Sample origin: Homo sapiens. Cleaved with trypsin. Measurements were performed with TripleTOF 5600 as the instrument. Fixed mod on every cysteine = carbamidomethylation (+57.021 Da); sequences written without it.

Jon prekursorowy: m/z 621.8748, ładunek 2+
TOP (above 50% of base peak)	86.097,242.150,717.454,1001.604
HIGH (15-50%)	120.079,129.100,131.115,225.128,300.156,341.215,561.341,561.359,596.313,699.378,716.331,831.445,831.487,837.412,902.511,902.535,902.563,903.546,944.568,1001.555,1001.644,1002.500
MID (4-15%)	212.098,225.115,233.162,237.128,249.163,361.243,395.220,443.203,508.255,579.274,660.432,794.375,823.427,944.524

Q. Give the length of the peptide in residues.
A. It has 12 residues.

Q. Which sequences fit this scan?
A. LQVGQGVSLTLK (0.99)

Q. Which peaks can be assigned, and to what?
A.
- 361.243: y3
- 561.359: y5
- 660.432: y6
- 717.454: y7
- 902.535: y9
- 1001.604: y10
- 242.150: b2
- 341.215: b3
- 225.128: b2-NH3
- 86.097: immonium L/I

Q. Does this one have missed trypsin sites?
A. Missed sites: 0.